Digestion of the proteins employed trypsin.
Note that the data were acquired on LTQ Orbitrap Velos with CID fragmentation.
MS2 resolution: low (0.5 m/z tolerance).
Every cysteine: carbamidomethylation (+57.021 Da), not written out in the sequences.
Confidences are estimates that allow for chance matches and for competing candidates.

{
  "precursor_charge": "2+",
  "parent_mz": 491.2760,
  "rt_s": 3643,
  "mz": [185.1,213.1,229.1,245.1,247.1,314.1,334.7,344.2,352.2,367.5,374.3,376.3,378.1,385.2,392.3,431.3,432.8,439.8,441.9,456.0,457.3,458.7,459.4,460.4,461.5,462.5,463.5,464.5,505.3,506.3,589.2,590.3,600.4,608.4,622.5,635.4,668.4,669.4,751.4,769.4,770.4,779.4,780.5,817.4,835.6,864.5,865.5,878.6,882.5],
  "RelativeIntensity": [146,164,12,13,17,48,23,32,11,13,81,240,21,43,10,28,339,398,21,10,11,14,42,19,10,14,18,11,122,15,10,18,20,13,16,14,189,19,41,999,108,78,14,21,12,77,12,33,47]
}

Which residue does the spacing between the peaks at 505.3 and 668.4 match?
Taking the difference yields 163.1, in agreement with tyrosine (Y), residue mass 163.1.

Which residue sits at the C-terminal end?
Lysine, K.

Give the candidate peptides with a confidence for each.
VLTYMGGLK 0.99

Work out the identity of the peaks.
374.3 = y4 | 505.3 = y5 | 668.4 = y6 | 334.7 = y6 2+ | 769.4 = y7 | 385.2 = y7 2+ | 882.5 = y8 | 441.9 = y8 2+ | 213.1 = b2 | 314.1 = b3 | 751.4 = y7-H2O | 376.3 = y7-H2O 2+ | 864.5 = y8-H2O | 432.8 = y8-H2O 2+ | 459.4 = b4-H2O | 817.4 = b8-H2O | 185.1 = a2 | 506.3 = y5 isotope | 669.4 = y6 isotope | 770.4 = y7 isotope